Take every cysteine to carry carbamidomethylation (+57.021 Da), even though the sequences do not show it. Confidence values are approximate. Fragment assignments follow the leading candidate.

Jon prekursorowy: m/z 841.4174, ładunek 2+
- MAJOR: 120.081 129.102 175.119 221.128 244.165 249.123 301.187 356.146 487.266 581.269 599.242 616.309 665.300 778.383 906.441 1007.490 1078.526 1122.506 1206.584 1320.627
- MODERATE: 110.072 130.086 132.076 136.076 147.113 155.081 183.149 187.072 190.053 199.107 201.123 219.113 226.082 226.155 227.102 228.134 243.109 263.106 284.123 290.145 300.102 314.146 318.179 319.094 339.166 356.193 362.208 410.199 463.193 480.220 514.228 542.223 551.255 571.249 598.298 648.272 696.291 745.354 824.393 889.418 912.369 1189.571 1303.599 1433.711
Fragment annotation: 175.119 is y1 | 290.145 is y2 | 480.220 is y3 | 551.255 is y4 | 665.300 is y5 | 778.383 is y6 | 906.441 is y7 | 1007.490 is y8 | 1078.526 is y9 | 1206.584 is y10 | 1320.627 is y11 | 1433.711 is y12 | 249.123 is b2 | 362.208 is b3 | 463.193 is y3-NH3 | 648.272 is y5-NH3 | 889.418 is y7-NH3 | 1303.599 is y11-NH3 | 221.128 is a2 | 228.134 is int IN | 243.109 is int NQ | 314.146 is int NQA | 356.193 is int INQ | 120.081 is imm F
Shortlist:
#1 TFINQATQINAW(kyn)DR 0.90
Mods: oxidation to kynurenine on W12
Theoretical neutral mass: 1680.8220 Da
Precursor mass error: -1.0 ppm
Intensity explained: 53%
Precursor neutral mass: 1680.820 Da
Residues whose order the peaks leave open: T1-F2

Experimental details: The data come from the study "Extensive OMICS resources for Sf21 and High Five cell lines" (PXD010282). The study's record names Spodoptera frugiperda and Trichoplusia ni. Recorded for this sample: strain: Sf21; material: cells; extract: tryptic peptides, high pH reversed-phase prefractionated; method: MaxQuant Andromeda peak list, HCD FTMS. For digestion, trypsin was used. The software merged each recognised isotope cluster into one peak at charge 1.